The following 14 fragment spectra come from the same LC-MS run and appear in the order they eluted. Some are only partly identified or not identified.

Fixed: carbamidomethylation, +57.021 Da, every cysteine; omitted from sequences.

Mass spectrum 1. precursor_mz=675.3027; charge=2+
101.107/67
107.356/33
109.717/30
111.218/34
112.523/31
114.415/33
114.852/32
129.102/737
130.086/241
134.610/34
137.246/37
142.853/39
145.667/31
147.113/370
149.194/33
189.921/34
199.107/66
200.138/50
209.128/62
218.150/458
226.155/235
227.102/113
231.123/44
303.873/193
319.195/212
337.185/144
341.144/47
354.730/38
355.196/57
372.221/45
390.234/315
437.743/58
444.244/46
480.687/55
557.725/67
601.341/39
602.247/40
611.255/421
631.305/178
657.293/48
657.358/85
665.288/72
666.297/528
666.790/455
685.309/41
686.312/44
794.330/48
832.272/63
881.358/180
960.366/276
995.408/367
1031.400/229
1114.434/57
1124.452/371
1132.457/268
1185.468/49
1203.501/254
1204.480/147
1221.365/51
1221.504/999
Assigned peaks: y1+ +K at 147.113; y2+ +A at 218.150; y3+ +T at 319.195; y4+ +A at 390.234; y6+ +CD at 665.288; y7+ +E at 794.330; y8+ +S at 881.358; y9+ +N at 995.408; y10+ +E at 1124.452; y11+ +P at 1221.504; y11++ at 611.255; b2+ +KP at 226.155; b3+ +E at 355.196; b6+ +NSE at 685.309; b8+ +CD at 960.366; b8++ at 480.687; b9+ +A at 1031.400; b10+ +T at 1132.457; b11+ +A at 1203.501; b11++ at 602.247; y1-H2O+ at 129.102; y1-NH3+ at 130.086; y2-H2O+ at 200.138; y4-H2O+ at 372.221; y11-NH3+ at 1204.480; b2-NH3+ at 209.128; b3-H2O+ at 337.185; b10-H2O+ at 1114.434; b10-H2O++ at 557.725; b11-H2O+ at 1185.468; a1+ at 101.107; prec-H2O++ at 666.297; prec-NH3++ at 666.790; int(PE-CO) at 199.107; int(PE) at 227.102; int(PEN) at 341.144
Proposed peptide: KPENSECDATAK (confidence 0.99)
Monoisotopic mass: 1348.5929 Da
Mass error: -1.5 ppm
Source protein: Sortilin (SORT1, Q99523)
Neutral mass: 1348.591 Da

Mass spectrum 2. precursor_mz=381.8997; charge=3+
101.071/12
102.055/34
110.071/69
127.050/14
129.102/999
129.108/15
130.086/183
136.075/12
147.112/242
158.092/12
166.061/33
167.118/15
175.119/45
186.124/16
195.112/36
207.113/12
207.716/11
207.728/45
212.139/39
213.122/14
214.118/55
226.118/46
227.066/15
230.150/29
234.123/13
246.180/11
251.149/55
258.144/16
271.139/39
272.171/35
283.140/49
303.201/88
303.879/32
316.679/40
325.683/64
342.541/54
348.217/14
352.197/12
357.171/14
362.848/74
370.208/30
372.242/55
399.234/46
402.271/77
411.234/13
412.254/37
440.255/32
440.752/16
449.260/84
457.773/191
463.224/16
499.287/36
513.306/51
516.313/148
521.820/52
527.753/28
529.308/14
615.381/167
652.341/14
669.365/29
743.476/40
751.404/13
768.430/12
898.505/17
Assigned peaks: y1+ +K at 147.112; y2+ +V at 246.180; y3+ +G at 303.201; y4+ +V at 402.271; y5+ +N at 516.313; y6+ +V at 615.381; y7+ +K at 743.476; y7++ at 372.242; y9++ +GN at 457.773; y10++ +K at 521.820; y10+++ at 348.217; b2+ +TK at 230.150; b5+ +GNK at 529.308; b9+ at 898.505; b10++ +V at 499.287; y1-H2O+ at 129.102; y1-NH3+ at 130.086; y9-NH3++ at 449.260; y10-NH3++ at 513.306; b2-H2O+ at 212.139; b2-NH3+ at 213.122; b9-H2O++ at 440.752; int(KG) at 186.124; int(VN) at 214.118; int(NVG) at 271.139; int(VNVG) at 370.208; int(GNKV) at 399.234
Proposed peptide: TKGNKVNVGVK (confidence 0.99)
Monoisotopic mass: 1142.6772 Da
Mass error: +0.1 ppm
Source protein: Calponin-1 (CNN1, P51911)
Neutral mass: 1142.677 Da

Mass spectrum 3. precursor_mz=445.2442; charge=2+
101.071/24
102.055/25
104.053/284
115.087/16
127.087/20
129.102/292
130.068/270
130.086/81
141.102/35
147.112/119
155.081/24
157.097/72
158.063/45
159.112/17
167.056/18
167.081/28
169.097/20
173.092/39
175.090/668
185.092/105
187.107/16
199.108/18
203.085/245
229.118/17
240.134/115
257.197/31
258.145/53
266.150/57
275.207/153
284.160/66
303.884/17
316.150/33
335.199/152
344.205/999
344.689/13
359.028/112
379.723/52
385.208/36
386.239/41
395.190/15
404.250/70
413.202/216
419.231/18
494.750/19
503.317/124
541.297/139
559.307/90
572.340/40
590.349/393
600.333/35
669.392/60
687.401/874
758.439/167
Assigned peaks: y1+ +K at 147.112; y2+ +K at 275.207; y3+ +E at 404.250; y4+ +V at 503.317; y5+ +S at 590.349; y6+ +P at 687.401; y6++ at 344.205; y7+ +A at 758.439; y7++ at 379.723; b2+ +MA at 203.085; y1-H2O+ at 129.102; y1-NH3+ at 130.086; y2-H2O+ at 257.197; y3-H2O+ at 386.239; y5-H2O+ at 572.340; y6-H2O+ at 669.392; y6-H2O++ at 335.199; a2+ at 175.090; int(AP-CO) at 141.102; int(PS-CO) at 157.097; int(SV-CO) at 159.112; int(PS-H2O) at 167.081; int(AP) at 169.097; int(PS) at 185.092; int(SV) at 187.107; int(VE) at 229.118; int(EK-H2O) at 240.134; int(EK) at 258.145; int(PSV-H2O) at 266.150; int(PSV) at 284.160; int(SVE) at 316.150; int(PSVE) at 413.202; int(PSVEK) at 541.297; Imm-E at 102.055; Imm-M at 104.053
Proposed peptide: MAPSVEKK (confidence 0.99)
Monoisotopic mass: 888.4739 Da
Mass error: -0.0 ppm
Source protein: Cytoplasmic dynein 1 heavy chain 1 (DYNC1H1, Q14204)
Neutral mass: 888.474 Da

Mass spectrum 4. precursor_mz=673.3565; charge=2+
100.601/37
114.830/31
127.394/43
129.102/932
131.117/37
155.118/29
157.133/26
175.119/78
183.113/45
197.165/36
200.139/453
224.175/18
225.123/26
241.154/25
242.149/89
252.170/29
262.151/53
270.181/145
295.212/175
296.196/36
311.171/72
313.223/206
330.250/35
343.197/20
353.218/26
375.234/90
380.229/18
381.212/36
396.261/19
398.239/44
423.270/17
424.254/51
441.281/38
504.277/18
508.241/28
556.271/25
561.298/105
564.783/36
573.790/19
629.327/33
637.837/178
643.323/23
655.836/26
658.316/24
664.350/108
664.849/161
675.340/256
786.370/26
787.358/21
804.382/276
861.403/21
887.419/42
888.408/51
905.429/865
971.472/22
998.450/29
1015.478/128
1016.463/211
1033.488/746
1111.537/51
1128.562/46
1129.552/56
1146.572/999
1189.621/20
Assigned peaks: y1+ +R at 175.119; y2+ +S at 262.151; y3+ +L at 375.234; y4+ +E at 504.277; y5+ +G at 561.298; y6+ +N at 675.340; y7+ +E at 804.382; y8+ +T at 905.429; y9+ +Q at 1033.488; y10+ +L at 1146.572; y10++ at 573.790; y11++ +K at 637.837; b2+ +AK at 200.139; b3+ +L at 313.223; b4+ +Q at 441.281; b9+ at 971.472; y6-NH3+ at 658.316; y7-H2O+ at 786.370; y7-NH3+ at 787.358; y8-H2O+ at 887.419; y8-NH3+ at 888.408; y9-H2O+ at 1015.478; y9-NH3+ at 1016.463; y9-H2O++ at 508.241; y10-H2O+ at 1128.562; y10-NH3+ at 1129.552; y10-H2O++ at 564.783; y11-NH3++ at 629.327; b2-NH3+ at 183.113; b3-H2O+ at 295.212; b3-NH3+ at 296.196; b4-H2O+ at 423.270; b4-NH3+ at 424.254; prec-H2O++ at 664.350; prec-NH3++ at 664.849; int(LQ) at 242.149; int(LQT) at 343.197
Proposed peptide: AKLQTENGELSR (confidence 0.99)
Monoisotopic mass: 1344.6997 Da
Mass error: -1.0 ppm
Source protein: Myosin-7 (MYH7, P12883)
Neutral mass: 1344.698 Da

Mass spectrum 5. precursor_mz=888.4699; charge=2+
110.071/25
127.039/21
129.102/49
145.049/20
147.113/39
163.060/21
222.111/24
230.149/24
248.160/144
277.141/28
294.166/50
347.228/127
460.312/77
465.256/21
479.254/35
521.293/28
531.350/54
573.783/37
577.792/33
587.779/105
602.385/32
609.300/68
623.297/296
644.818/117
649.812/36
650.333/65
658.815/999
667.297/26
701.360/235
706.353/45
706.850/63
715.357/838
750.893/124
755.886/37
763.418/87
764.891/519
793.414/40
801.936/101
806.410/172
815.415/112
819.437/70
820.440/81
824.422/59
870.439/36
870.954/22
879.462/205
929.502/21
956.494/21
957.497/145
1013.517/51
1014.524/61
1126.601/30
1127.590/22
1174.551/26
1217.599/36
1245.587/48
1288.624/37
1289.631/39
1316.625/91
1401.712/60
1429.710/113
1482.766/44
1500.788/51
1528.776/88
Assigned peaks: y1+ +K at 147.113; y2+ +T at 248.160; y3+ +V at 347.228; y4+ +L at 460.312; y5+ +A at 531.350; y6+ +A at 602.385; y8+ +GC at 819.437; y9+ +H at 956.494; y10+ +G at 1013.517; y11+ +L at 1126.601; y14+ +VQE at 1482.766; b2+ +HR at 294.166; b4+ +VQ at 521.293; b5+ +E at 650.333; b6+ +L at 763.418; b7+ +G at 820.440; b8+ +H at 957.497; b8++ at 479.254; b9+ +G at 1014.524; b10+ +C at 1174.551; b10++ at 587.779; b11+ +A at 1245.587; b11++ at 623.297; b12+ +A at 1316.625; b12++ at 658.815; b13+ +L at 1429.710; b13++ at 715.357; b14+ +V at 1528.776; b14++ at 764.891; b15++ +T at 815.415; y1-H2O+ at 129.102; y2-H2O+ at 230.149; b2-NH3+ at 277.141; b12-H2O++ at 649.812; b13-H2O++ at 706.353; b13-NH3++ at 706.850; b14-H2O++ at 755.886; b15-H2O++ at 806.410; a8+ at 929.502; a11+ at 1217.599; a12+ at 1288.624; a13+ at 1401.712; a14+ at 1500.788; prec-H2O++ at 879.462; Imm-H at 110.071; a12+ isotope at 1289.631
Proposed peptide: HRVQELGHGCAALVTK (confidence 0.99)
Monoisotopic mass: 1774.9261 Da
Mass error: -0.5 ppm
Source protein: Talin-1 (TLN1, Q9Y490)
Neutral mass: 1774.925 Da

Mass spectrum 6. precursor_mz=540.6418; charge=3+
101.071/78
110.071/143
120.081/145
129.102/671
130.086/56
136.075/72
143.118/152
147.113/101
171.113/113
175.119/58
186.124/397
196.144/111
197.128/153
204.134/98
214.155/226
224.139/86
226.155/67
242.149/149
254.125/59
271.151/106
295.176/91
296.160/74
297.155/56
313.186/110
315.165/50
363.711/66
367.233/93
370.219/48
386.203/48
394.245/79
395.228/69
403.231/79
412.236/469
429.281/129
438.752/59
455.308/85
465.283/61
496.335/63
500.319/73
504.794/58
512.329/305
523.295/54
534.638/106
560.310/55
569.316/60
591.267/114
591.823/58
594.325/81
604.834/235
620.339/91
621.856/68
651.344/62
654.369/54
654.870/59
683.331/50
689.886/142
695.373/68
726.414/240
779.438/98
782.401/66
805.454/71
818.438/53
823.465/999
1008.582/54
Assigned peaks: y1+ +K at 147.113; y2+ +G at 204.134; y4+ +PK at 429.281; y5+ +A at 500.319; y7+ +PE at 726.414; y7++ at 363.711; y8+ +P at 823.465; y8++ at 412.236; y10+ +GK at 1008.582; y10++ at 504.794; y11++ +E at 569.316; y12++ +A at 604.834; y13++ +V at 654.369; y14++ +A at 689.886; b2+ +QL at 242.149; b3+ +A at 313.186; y1-H2O+ at 129.102; y1-NH3+ at 130.086; y2-H2O+ at 186.124; y8-H2O+ at 805.454; y8-H2O++ at 403.231; y11-H2O++ at 560.310; b2-H2O+ at 224.139; b3-H2O+ at 295.176; b3-NH3+ at 296.160; b4-H2O+ at 394.245; b4-NH3+ at 395.228; b5-H2O+ at 465.283; b6-H2O+ at 594.325; b7-H2O+ at 651.344; b8-H2O+ at 779.438; b9-H2O++ at 438.752; a1+ at 101.071; a2+ at 214.155; prec-H2O+++ at 534.638; int(AV-CO) at 143.118; int(AV) at 171.113; int(KP) at 226.155; int(EGK-H2O) at 297.155; int(EGK) at 315.165; int(AEGK) at 386.203; int(PPEAPK) at 620.339; y13++ isotope at 654.870
Proposed peptide: QLAVAEGKPPEAPKGK (confidence 0.99)
Monoisotopic mass: 1618.9043 Da
Mass error: -0.4 ppm
Source protein: Methionine--tRNA ligase, cytoplasmic (MARS1, P56192)
Neutral mass: 1618.904 Da

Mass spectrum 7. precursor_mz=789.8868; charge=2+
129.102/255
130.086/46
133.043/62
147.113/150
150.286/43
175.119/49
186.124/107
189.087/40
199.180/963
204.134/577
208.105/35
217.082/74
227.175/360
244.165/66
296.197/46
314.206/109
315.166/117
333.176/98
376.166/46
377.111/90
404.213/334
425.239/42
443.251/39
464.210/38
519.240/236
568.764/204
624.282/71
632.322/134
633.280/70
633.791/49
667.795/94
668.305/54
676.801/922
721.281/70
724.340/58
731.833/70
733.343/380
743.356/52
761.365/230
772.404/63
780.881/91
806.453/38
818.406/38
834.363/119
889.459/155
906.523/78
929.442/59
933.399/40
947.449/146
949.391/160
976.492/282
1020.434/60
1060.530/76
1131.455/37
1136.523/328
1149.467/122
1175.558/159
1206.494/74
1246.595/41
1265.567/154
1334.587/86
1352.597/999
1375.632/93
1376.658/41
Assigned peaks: y1+ +K at 147.113; y2+ +G at 204.134; y3+ +E at 333.176; y4+ +A at 404.213; y5+ +D at 519.240; y6+ +I at 632.322; y7+ +E at 761.365; y8+ +K at 889.459; y9+ +S at 976.492; y10+ +C at 1136.523; y10++ at 568.764; y11+ +E at 1265.567; y11++ at 633.280; y12+ +S at 1352.597; y12++ at 676.801; y13++ +I at 733.343; b2+ +II at 227.175; b3+ +S at 314.206; b4+ +E at 443.251; b7+ +CSK at 818.406; b8+ +E at 947.449; b9+ +I at 1060.530; b10+ +D at 1175.558; b11+ +A at 1246.595; b12+ +E at 1375.632; y1-H2O+ at 129.102; y1-NH3+ at 130.086; y2-H2O+ at 186.124; y3-H2O+ at 315.166; y7-H2O+ at 743.356; y11-H2O++ at 624.282; y12-H2O+ at 1334.587; y12-H2O++ at 667.795; y13-H2O++ at 724.340; b3-H2O+ at 296.197; b4-H2O+ at 425.239; b8-H2O+ at 929.442; a2+ at 199.180; prec-H2O++ at 780.881; int(SE-CO) at 189.087; int(SE) at 217.082; int(CSK) at 376.166; int(SEC) at 377.111; Imm-C(cam) at 133.043
Proposed peptide: IISECSKEIDAEGK (confidence 0.99)
Monoisotopic mass: 1577.7607 Da
Mass error: -1.0 ppm
Source protein: Mitochondrial import receptor subunit TOM70 (TOMM70, O94826)
Neutral mass: 1577.759 Da

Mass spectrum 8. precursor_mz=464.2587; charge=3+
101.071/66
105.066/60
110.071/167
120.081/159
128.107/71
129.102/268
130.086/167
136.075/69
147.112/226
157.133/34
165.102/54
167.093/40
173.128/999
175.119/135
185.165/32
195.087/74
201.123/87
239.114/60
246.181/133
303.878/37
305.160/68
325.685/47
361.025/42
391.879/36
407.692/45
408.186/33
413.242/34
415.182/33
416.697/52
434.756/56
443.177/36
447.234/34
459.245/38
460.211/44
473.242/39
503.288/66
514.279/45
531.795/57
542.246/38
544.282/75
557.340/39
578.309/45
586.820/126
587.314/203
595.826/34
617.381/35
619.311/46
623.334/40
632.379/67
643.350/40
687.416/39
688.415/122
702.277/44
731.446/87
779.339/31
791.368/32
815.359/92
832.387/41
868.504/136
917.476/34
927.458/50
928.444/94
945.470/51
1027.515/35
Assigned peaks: y1+ +K at 147.112; y2+ +V at 246.181; y5+ +CLL at 632.379; y6+ +V at 731.446; y7+ +H at 868.504; y7++ at 434.756; y8++ +H at 503.288; y9++ +G at 531.795; y10++ +Q at 595.826; b2+ +SI at 201.123; b8++ at 460.211; y1-H2O+ at 129.102; y1-NH3+ at 130.086; y10-NH3++ at 587.314; a2+ at 173.128; int(GH-CO) at 167.093; int(GH) at 195.087; Imm-Q at 101.071; Imm-H at 110.071
Proposed peptide: SIQGHHVCLLVK (confidence 0.99)
Monoisotopic mass: 1389.7551 Da
Mass error: -0.6 ppm
Source protein: AP-3 complex subunit delta-1 (AP3D1, O14617)
Neutral mass: 1389.754 Da

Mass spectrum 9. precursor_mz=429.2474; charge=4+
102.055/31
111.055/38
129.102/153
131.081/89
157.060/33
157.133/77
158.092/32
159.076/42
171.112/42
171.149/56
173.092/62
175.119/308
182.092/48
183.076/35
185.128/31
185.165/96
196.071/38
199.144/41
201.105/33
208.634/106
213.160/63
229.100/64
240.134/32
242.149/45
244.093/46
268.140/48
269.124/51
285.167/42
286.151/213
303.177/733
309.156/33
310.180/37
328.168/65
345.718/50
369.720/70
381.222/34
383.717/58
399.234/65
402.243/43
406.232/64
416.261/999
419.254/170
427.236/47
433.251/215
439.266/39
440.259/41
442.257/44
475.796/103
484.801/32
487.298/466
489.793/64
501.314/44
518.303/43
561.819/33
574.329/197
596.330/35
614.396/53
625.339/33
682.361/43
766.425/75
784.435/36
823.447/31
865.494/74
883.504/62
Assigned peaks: y1+ +R at 175.119; y2+ +Q at 303.177; y3+ +L at 416.261; y3++ at 208.634; y4+ +A at 487.298; y5+ +S at 574.329; b7+ at 784.435; b8+ +V at 883.504; b8++ at 442.257; y1-NH3+ at 158.092; y2-H2O+ at 285.167; y2-NH3+ at 286.151; y3-NH3+ at 399.234; b2-H2O+ at 183.076; b4-H2O+ at 439.266; b7-H2O+ at 766.425; b7-H2O++ at 383.717; b8-H2O+ at 865.494; b8-H2O++ at 433.251; b9-H2O++ at 489.793; b10-H2O++ at 518.303; b11-H2O++ at 561.819; a1+ at 102.055; a2+ at 173.092; int(SA-CO) at 131.081; int(AL-CO) at 157.133; int(SA) at 159.076; int(LG) at 171.112; int(VV-CO) at 171.149; int(AL) at 185.128; int(VL-CO) at 185.165; int(VV) at 199.144; int(PM-CO) at 201.105; int(VL) at 213.160; int(PM) at 229.100; int(LQ) at 242.149; int(PMV) at 328.168; int(PMVV) at 427.236
Proposed peptide: EAKKPMVVLGSSALQR (confidence 0.90)
Monoisotopic mass: 1712.9607 Da
Mass error: -0.1 ppm
Source protein: NADH-ubiquinone oxidoreductase 75 kDa subunit, mitochondrial (NDUFS1, P28331)
Neutral mass: 1712.960 Da

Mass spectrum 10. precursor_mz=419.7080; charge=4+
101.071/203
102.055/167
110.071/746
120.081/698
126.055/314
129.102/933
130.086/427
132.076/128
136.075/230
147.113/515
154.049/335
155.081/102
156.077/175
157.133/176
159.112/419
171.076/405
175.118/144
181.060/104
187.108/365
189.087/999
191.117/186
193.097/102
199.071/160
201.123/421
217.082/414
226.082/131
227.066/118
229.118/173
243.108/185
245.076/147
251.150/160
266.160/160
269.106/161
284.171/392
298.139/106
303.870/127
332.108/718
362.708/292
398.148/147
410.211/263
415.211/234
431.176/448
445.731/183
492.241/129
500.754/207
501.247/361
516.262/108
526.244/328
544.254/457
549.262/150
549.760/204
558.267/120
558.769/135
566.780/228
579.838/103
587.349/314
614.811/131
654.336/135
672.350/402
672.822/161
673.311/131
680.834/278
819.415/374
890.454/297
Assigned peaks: y1+ +K at 147.113; y2+ +H at 284.171; y3+ +M at 415.211; y5+ +KE at 672.350; y6+ +F at 819.415; y6++ at 410.211; y7+ +A at 890.454; y7++ at 445.731; y11++ at 680.834; b2+ +VS at 187.108; b4+ +ED at 431.176; b5+ +L at 544.254; b10++ at 566.780; y1-H2O+ at 129.102; y1-NH3+ at 130.086; y2-H2O+ at 266.160; y4-H2O+ at 526.244; y5-H2O+ at 654.336; y8-H2O++ at 500.754; y8-NH3++ at 501.247; y10-NH3++ at 614.811; b3-H2O+ at 298.139; b10-NH3++ at 558.267; a2+ at 159.112; a5+ at 516.262; int(SE-CO) at 189.087; int(SE-H2O) at 199.071; int(DL-CO) at 201.123; int(SE) at 217.082; int(ED-H2O) at 227.066; int(DL) at 229.118; int(NQ) at 243.108; int(ED) at 245.076; int(MH) at 269.106; int(SED) at 332.108; int(EMH) at 398.148; Imm-Q at 101.071; Imm-E at 102.055; Imm-H at 110.071; Imm-F at 120.081; b10-NH3++ isotope at 558.769
Proposed peptide: VSEDLNQAFKEMHK (confidence 0.99)
Monoisotopic mass: 1674.8036 Da
Mass error: -0.4 ppm
Source protein: Cullin-5 (CUL5, Q93034)
Neutral mass: 1674.803 Da

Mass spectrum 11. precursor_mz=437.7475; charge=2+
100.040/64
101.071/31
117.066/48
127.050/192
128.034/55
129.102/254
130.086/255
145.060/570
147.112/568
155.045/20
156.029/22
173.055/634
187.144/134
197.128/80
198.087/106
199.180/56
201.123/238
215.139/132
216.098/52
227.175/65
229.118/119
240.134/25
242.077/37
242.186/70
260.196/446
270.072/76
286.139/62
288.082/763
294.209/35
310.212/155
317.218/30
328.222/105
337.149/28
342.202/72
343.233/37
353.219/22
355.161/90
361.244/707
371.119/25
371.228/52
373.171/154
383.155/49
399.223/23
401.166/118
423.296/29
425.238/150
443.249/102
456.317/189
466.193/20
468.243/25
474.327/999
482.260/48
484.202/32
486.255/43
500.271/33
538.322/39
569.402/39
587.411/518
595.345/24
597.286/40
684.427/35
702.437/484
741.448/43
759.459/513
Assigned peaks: y1+ +K at 147.112; y2+ +L at 260.196; y7+ at 759.459; b2+ +DL at 229.118; b3+ +G at 286.139; b4+ +L at 399.223; b5+ +S at 486.255; y1-H2O+ at 129.102; y1-NH3+ at 130.086; y2-H2O+ at 242.186; y3-H2O+ at 371.228; y7-H2O+ at 741.448; b5-H2O+ at 468.243; b6-H2O+ at 597.286; a2+ at 201.123; int(LSEL) at 443.249
Proposed peptide: DLGLSELK (confidence 0.99)
Monoisotopic mass: 873.4807 Da
Mass error: -0.3 ppm
Source protein: ATP-dependent zinc metalloprotease YME1L1 (YME1L1, Q96TA2)
Neutral mass: 873.480 Da

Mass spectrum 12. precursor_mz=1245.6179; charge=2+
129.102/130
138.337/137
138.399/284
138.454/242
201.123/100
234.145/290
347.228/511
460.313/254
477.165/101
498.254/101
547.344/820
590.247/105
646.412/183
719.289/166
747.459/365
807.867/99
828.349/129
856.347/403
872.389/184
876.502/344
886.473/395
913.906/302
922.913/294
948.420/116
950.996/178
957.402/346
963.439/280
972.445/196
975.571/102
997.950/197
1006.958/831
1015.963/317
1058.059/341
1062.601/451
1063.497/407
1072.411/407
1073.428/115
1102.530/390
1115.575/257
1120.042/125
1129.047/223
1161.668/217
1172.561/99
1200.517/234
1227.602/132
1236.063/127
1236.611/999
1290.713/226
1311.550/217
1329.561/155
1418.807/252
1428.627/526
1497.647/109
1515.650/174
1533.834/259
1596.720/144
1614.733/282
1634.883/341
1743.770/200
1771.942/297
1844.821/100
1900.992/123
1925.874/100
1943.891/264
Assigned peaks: y2+ +SK at 234.145; y3+ +L at 347.228; y4+ +I at 460.313; y5+ +S at 547.344; y6+ +V at 646.412; y7+ +T at 747.459; y8+ +E at 876.502; y9+ +V at 975.571; y10+ +S at 1062.601; y11+ +V at 1161.668; y12+ +E at 1290.713; y13+ +K at 1418.807; y14+ +D at 1533.834; y15+ +T at 1634.883; y16+ +H at 1771.942; y16++ at 886.473; y17+ +E at 1900.992; y17++ at 950.996; y19++ +TL at 1058.059; y20++ +D at 1115.575; b4+ at 477.165; b5+ +L at 590.247; b6+ +E at 719.289; b7+ +H at 856.347; b8+ +T at 957.402; b10+ +DK at 1200.517; b11+ +E at 1329.561; b12+ +V at 1428.627; b13+ +S at 1515.650; b14+ +V at 1614.733; b14++ at 807.867; b15+ +E at 1743.770; b15++ at 872.389; b16+ +T at 1844.821; b16++ at 922.913; b17+ +V at 1943.891; b17++ at 972.445; b18++ +S at 1015.963; b20++ +IL at 1129.047; b21++ +S at 1172.561; y1-H2O+ at 129.102; b11-H2O+ at 1311.550; b13-H2O+ at 1497.647; b14-H2O+ at 1596.720; b16-H2O++ at 913.906; b17-H2O+ at 1925.874; b17-H2O++ at 963.439; b18-H2O++ at 1006.958; b19-H2O++ at 1063.497; b20-H2O++ at 1120.042; a7+ at 828.349; prec-H2O++ at 1236.611; int(TV) at 201.123
Proposed peptide: MEDTLEHTDKEVSVETVSILSK (confidence 0.99)
Monoisotopic mass: 2489.2207 Da
Mass error: +0.2 ppm
Source protein: A-kinase anchor protein 12 (AKAP12, Q02952)
Neutral mass: 2489.221 Da

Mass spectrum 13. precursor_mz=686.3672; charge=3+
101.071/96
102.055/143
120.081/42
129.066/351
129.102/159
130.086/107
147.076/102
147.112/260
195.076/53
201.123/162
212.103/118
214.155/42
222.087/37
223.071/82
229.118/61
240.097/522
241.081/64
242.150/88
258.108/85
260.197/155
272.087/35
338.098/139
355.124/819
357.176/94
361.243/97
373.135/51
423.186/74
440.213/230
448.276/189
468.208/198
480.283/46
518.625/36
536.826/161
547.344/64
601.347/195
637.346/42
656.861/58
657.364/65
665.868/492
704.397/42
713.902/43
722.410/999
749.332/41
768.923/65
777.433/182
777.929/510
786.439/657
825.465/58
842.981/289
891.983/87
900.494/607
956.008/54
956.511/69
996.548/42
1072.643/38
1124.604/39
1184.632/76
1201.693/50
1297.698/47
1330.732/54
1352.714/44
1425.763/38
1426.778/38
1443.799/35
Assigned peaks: y1+ +K at 147.112; y2+ +L at 260.197; y3+ +T at 361.243; y4+ +S at 448.276; y5+ +V at 547.344; y8++ +RQQ at 480.283; y9+ +L at 1072.643; y9++ at 536.826; y10+ +E at 1201.693; y10++ at 601.347; y11+ +E at 1330.732; y11++ at 665.868; y12++ +L at 722.410; y13++ +Q at 786.439; y14++ +L at 842.981; y15++ +D at 900.494; b2+ +EQ at 258.108; b3+ +D at 373.135; y1-H2O+ at 129.102; y1-NH3+ at 130.086; y11-H2O++ at 656.861; y12-NH3+ at 1426.778; y12-NH3++ at 713.902; y13-H2O++ at 777.433; y13-NH3++ at 777.929; y15-NH3++ at 891.983; b2-H2O+ at 240.097; b2-NH3+ at 241.081; b3-H2O+ at 355.124; b4-H2O+ at 468.208; a1+ at 102.055; int(DL-CO) at 201.123; int(LQ-CO) at 214.155; int(DL) at 229.118; int(LQ) at 242.150; int(QDL) at 357.176; Imm-Q at 101.071; y11-H2O++ isotope at 657.364
Proposed peptide: EQDLQLEELRQQVSTLK (confidence 0.99)
Monoisotopic mass: 2056.0800 Da
Mass error: -0.1 ppm
Source protein: General vesicular transport factor p115 (USO1, O60763)
Neutral mass: 2056.080 Da

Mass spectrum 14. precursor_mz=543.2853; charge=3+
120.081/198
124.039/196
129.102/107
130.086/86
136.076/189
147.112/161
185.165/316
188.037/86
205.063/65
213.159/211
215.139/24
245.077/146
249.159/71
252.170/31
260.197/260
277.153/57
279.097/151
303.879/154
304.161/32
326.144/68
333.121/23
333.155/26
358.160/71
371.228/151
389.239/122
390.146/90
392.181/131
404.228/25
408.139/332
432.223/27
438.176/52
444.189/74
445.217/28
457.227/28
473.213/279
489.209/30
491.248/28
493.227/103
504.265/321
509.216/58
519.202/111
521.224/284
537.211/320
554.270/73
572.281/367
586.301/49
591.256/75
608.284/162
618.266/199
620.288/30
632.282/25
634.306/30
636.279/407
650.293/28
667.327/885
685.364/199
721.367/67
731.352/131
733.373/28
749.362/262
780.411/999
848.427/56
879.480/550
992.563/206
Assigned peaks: y1+ +K at 147.112; y2+ +I at 260.197; y3+ +E at 389.239; y4+ +D at 504.265; y5+ +Y at 667.327; y6+ +L at 780.411; y7+ +V at 879.480; y8+ +L at 992.563; b2+ +GM(+15.99) at 205.063; b5+ +GGA at 390.146; b6+ +F at 537.211; b7+ +V at 636.279; b8+ +L at 749.362; b9+ +V at 848.427; y1-H2O+ at 129.102; y1-NH3+ at 130.086; y3-H2O+ at 371.228; b5-CH4SO+ at 326.144; b6-CH4SO+ at 473.213; b6-H2O+ at 519.202; b7-CH4SO+ at 572.281; b7-H2O+ at 618.266; b8-CH4SO+ at 685.364; b8-H2O+ at 731.352; a6+ at 509.216; a7+ at 608.284; a8+ at 721.367; int(VL-CO) at 185.165; int(VL) at 213.159; int(DE) at 245.077; int(LY-CO) at 249.159; int(LY) at 277.153; int(YD) at 279.097; int(M(+15.99)GGA) at 333.121; int(GGAF) at 333.155; int(DEI) at 358.160; int(LYD) at 392.181; int(YDE) at 408.139; int(VLYD) at 491.248; int(LYDE) at 521.224; Imm-F at 120.081; Imm-Y at 136.076
Proposed peptide: GM(+15.99)GGAFVLVLYDEIK (confidence 0.60) / GM(+15.99)GGAFVLVLYDELK (confidence 0.40)
Neutral mass: 1626.834 Da

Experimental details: Species of origin: Homo sapiens. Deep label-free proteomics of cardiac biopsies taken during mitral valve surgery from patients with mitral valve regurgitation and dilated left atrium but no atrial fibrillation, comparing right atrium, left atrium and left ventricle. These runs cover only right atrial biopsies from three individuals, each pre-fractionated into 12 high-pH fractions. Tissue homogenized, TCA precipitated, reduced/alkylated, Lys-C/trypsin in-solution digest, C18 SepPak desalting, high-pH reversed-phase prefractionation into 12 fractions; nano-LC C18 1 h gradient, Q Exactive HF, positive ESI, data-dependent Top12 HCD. The proteins had been digested by trypsin. The fragments were produced by HCD.